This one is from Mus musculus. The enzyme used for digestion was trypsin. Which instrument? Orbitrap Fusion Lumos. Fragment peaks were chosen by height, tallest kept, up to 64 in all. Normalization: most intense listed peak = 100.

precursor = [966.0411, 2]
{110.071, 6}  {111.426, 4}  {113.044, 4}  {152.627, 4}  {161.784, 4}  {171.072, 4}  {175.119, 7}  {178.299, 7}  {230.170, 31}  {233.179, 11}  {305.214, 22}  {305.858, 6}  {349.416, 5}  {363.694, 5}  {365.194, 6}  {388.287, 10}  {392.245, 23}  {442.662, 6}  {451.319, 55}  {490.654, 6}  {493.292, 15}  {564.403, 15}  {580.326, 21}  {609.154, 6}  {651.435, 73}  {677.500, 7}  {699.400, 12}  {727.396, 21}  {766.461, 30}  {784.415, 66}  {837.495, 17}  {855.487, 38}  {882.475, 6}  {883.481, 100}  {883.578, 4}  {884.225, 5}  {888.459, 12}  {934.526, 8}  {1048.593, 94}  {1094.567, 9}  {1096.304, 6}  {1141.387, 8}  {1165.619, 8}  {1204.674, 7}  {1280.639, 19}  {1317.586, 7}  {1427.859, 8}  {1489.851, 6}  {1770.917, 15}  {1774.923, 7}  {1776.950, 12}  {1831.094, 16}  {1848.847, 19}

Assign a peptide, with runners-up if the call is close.
[TMTpro]-STSFGVPNAN[Deamidated]SIK[TMTpro]
Confidence: very strong, 99%

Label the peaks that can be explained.
305.21 -> whole tag | 392.25 -> b1 | 451.32 -> y1 | 493.29 -> b2 | 564.40 -> y2 | 580.33 -> b3 | 651.44 -> y3 | 699.40 -> a4 | 727.40 -> b4 | 766.46 -> y4 | 784.42 -> b5 | 837.50 -> y5 | 855.49 -> a6 | 883.48 -> b6 | 1048.59 -> y7 | 1094.57 -> b8 | 1165.62 -> b9 | 1204.67 -> y9 | 1280.64 -> b10

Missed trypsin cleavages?
No, none.

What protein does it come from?
Smoothelin (Smtn, Q921U8), residues 796 to 808.

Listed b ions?
b1, b2, b3, b4, b5, b6, b8, b9 and b10.

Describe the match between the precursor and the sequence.
Referenced to the computed m/z of 966.0401, the error is +1.0 ppm.